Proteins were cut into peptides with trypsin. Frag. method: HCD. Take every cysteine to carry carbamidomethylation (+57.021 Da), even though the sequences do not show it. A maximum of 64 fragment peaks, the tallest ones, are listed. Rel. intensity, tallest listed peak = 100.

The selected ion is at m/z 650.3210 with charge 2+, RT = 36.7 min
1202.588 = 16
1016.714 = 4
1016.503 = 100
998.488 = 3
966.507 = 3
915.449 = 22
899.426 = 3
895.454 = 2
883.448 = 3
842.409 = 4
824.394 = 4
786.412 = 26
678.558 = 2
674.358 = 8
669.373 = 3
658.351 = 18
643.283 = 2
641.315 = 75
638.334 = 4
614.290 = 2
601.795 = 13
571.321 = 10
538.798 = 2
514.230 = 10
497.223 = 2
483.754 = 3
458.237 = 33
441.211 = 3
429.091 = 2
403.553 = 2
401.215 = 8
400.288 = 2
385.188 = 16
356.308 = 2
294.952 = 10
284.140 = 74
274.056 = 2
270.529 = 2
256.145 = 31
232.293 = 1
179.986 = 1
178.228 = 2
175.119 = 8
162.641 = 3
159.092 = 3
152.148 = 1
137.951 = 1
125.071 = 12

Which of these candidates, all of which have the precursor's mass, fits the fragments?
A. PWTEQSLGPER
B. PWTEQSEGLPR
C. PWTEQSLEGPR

PWTEQSLGPER, option A.

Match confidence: 0.99
Matched peaks:
- Imm-W, 159.092
- y1, 175.119
- a2, 256.145
- b2, 284.140
- b3, 385.188
- y3, 401.215
- y4-NH3, 441.211
- y4, 458.237
- b4, 514.230
- y5, 571.321
- y10^2, 601.795
- parent-H2O^2, 641.315
- y6, 658.351
- y7, 786.412
- b7-H2O, 824.394
- b7, 842.409
- b8, 899.426
- y8, 915.449
- y9-H2O, 998.488
- y9, 1016.503
- y10, 1202.588